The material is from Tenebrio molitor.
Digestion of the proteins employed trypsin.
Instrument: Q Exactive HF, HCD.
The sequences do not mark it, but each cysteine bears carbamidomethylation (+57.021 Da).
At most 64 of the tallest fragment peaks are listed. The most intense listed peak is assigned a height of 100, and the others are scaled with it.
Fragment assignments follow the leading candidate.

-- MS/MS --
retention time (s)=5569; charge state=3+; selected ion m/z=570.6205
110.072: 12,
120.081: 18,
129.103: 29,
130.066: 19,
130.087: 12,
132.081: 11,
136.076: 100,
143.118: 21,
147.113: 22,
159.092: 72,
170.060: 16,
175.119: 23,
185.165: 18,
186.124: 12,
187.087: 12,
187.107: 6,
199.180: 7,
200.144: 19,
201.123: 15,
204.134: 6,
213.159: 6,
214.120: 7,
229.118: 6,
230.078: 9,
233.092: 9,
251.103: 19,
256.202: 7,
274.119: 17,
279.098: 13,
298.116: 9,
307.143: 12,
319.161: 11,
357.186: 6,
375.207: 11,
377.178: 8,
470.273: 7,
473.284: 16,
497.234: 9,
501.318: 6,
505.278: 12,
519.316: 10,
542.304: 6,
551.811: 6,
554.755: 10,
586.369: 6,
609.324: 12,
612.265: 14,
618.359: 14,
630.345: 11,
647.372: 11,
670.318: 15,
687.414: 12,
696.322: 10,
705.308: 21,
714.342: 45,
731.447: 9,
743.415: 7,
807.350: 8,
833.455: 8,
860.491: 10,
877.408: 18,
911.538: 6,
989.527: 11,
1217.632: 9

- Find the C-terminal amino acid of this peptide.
  Lysine (K)

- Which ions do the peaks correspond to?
    136.076 immonium Y
  159.092 immonium W
  714.342 b6
  129.103 y1-H2O
  147.113 y1
  877.408 b7
  201.123 y2-NH3
  130.087 y1-NH3
  630.345 y6-NH3
  647.372 y6
  696.322 b11^2
  519.316 y5
  833.455 y7
  470.273 b4
  357.186 b3

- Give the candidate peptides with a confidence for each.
  RAEIEDYWQSLTAK [near certain]

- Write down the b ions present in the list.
  b3, b4, b6, b7 and b11.

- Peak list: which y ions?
  y1, y5, y6 and y7.

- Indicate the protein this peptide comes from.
  Spectrin alpha chain (GEV33_009626, A0A8J6HEM6), residues 340 to 353.

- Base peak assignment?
  The peak at m/z 136.076 is the ion immonium Y, which here means the immonium ion of tyrosine.